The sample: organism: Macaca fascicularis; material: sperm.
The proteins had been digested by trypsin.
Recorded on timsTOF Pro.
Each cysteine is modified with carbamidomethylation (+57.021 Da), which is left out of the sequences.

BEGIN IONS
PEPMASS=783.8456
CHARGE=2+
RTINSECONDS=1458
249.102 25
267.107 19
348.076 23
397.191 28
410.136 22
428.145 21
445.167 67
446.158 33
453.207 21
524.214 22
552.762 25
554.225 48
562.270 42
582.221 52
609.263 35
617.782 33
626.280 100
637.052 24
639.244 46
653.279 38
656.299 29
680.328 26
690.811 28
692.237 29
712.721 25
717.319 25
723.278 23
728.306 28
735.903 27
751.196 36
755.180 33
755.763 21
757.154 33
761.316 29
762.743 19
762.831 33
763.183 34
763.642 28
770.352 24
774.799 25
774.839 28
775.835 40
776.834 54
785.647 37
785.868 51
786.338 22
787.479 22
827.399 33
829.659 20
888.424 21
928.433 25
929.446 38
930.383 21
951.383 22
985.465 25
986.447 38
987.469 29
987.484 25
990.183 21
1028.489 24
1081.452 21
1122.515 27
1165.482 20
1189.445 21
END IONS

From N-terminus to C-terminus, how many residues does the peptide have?
It has 12 residues.

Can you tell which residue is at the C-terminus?
Arginine [R].

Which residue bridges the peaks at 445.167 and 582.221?
Gap: 137.054 | Match: histidine (H) | Residue mass: 137.059

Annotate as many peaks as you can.
680.328 y5
827.399 y6 +F
928.433 y7 +T
985.465 y8 +G
1122.515 y9 +H
626.280 y10^2 +E
690.811 y11^2 +E
445.167 b3 +WEE
582.221 b4 +H
639.244 b5 +G
552.762 y9-18^2
617.782 y10-17^2
554.225 a4
774.839 precursor-18^2
453.207 int GTFF

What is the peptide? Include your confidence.
WEEHGTFFETQR (99%)

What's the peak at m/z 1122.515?
m/z 1122.515 is assigned as y9, that is, the last 9 residues (HGTFFETQR), charge 1+.